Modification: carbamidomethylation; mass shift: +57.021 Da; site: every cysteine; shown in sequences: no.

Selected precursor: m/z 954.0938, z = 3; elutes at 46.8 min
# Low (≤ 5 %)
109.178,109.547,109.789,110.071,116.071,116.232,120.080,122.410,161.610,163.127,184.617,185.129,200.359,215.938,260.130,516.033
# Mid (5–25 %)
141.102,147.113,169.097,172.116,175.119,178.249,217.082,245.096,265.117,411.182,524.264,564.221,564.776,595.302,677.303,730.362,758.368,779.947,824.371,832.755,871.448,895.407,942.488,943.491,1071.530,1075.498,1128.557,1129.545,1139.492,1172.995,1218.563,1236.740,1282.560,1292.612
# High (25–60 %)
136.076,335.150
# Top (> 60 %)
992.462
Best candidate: CIHIAYIAEGYTDTEMPAFLNDCR
ID confidence: very high, 99%
Not ruled out: none
Modifications: only the fixed ones; Calculated monoisotopic mass: 2859.2666 Da; Explained intensity: 72%; Source protein: Peptidase M64 (CTI18_12165, A0A2G8I7X2); Protein positions: 175-198; Observed mass: 2859.260 Da
Ions assigned: {"imm(H)": 110.07, "imm(F)": 120.08, "imm(Y)": 136.08, "int. PA-CO": 141.10, "int. PA": 169.10, "y(1)+": 175.12, "int. IA": 185.13, "int. TD": 217.08, "int. YT": 265.12, "y(2)+": 335.15, "b(3)+": 411.18, "b(4)+": 524.26, "y(4)+": 564.22, "b(10)++": 564.78, "b(5)+": 595.30, "y(5)+": 677.30, "b(6)+": 758.37, "y(6)+": 824.37, "b(7)+": 871.45, "y(7)+": 895.41, "b(8)+": 942.49, "b(8)+ 13C": 943.49, "y(8)+": 992.46, "b(9)+": 1071.53, "b(10)+": 1128.56}

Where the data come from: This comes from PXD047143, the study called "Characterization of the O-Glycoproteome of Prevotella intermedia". The sample was prepared from Prevotella intermedia ATCC 25611 = DSM 20706. The sample: strain: ATCC 25611. Proteolysis: trypsin. Run on Orbitrap Fusion Lumos.